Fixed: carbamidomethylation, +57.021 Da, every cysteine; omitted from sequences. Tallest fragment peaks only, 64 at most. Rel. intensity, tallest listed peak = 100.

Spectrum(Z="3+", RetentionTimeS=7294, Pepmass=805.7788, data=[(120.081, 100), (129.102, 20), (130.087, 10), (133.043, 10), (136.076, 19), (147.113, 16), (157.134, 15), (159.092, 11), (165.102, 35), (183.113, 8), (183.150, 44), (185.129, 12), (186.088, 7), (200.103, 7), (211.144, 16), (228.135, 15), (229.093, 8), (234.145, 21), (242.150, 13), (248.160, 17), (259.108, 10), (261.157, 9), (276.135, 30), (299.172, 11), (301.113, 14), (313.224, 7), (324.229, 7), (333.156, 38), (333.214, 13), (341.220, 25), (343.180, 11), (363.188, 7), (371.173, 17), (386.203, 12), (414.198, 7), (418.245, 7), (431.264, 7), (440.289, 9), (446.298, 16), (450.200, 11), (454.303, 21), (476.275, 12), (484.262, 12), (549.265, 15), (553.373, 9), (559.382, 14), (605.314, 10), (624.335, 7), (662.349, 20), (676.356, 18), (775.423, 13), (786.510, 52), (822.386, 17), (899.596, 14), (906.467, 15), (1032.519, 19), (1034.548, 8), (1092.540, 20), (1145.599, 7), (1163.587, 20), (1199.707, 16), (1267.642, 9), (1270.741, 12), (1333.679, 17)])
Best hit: YSAQVICPIIAGGDAIGAVIIVSK [very high]
Modified residues: only the fixed ones | Chemical formula: C109H183N27O32S | Calculated mass: 2414.3243 Da | Precursor error: -4.0 ppm | Intensity explained: 43% | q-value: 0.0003 | Measured neutral mass: 2414.315 Da | Order not fixed by the main ion series: Y1-Q4, P8-I9, G12-A15, G17-V19
Fragment ions: 147.113: y1, 234.145: y2, 333.214: y3, 446.298: y4, 559.382: y5, 786.510: y8, 899.596: y9, 1199.707: y13, 1270.741: y14, 450.200: b4, 549.265: b5, 662.349: b6, 822.386: b7, 1032.519: b9, 1145.599: b10, 129.102: y1-18, 130.087: y1-17, 186.088: internal-AGG, 228.135: internal-GAV, 242.150: internal-IAG, 299.172: internal-AQV, 301.113: internal-AGGD, 324.229: internal-PII, 341.220: internal-QVI, 371.173: internal-ICP, 386.203: internal-SAQV, 484.262: internal-ICPI, 133.043: imm. C(cam), 136.076: imm. Y

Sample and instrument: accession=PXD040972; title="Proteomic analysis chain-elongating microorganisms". The sample: organism: Clostridium kluyveri-dominated enrichment culture; material: cell pellet; medium: mineral medium. Enzyme: trypsin. Measured on Q Exactive (HCD).